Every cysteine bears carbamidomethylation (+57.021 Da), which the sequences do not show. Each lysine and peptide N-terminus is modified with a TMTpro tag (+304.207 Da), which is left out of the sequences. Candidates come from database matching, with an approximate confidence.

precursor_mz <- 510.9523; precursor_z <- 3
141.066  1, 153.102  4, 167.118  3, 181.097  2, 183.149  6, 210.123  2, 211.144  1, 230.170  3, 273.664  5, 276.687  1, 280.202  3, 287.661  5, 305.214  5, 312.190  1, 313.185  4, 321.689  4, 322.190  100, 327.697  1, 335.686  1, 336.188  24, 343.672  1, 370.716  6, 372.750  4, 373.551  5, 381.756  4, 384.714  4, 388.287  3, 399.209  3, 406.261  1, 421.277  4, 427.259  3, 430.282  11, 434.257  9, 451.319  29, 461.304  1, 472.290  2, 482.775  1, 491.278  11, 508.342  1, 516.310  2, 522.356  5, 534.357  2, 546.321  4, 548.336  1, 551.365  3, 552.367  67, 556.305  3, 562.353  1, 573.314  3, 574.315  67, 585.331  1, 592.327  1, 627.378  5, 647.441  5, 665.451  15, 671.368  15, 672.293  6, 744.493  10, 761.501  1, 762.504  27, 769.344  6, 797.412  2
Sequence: EGT[Phospho]PPLTK
Estimated probability: 0.99
Modifications: phosphorylation on T3 | Monoisotopic mass: 1529.8352 Da | Backbone bonds with an ion: 7 of 7 | Source protein: Histone-lysine N-methyltransferase 2A (KMT2A, Q03164) | Residues: 335-342 | Precursor neutral mass: 1529.835 Da | Order not shown by the fragments: none
Annotation: 552.367 -> y2 | 574.315 -> b3-H3PO4 | 451.319 -> y1 | 762.504 -> y4 | 671.368 -> b4-H3PO4 | 665.451 -> y3 | 430.282 -> y5++ | 491.278 -> b2 | 744.493 -> y4-H2O | 434.257 -> b1 | 183.149 -> int. PL-CO | 672.293 -> b3 | 769.344 -> b4 | 305.214 -> cleaved tag | 647.441 -> y3-H2O | 421.277 -> y5-H2O++ | 372.750 -> y4-H2O++ | 381.756 -> y4++ | 534.357 -> y2-H2O | 211.144 -> int. PL | 406.261 -> a1 | 312.190 -> int. PLT | 276.687 -> y2++

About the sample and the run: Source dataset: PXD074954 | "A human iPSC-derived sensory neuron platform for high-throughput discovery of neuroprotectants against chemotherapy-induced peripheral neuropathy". Source organism: Homo sapiens. Experimental condition: run type: fraction series; extract: Fe-NTA phosphopeptide enrichment; fraction: 6. Protein digestion was performed with trypsin. Acquired on Orbitrap Ascend with HCD.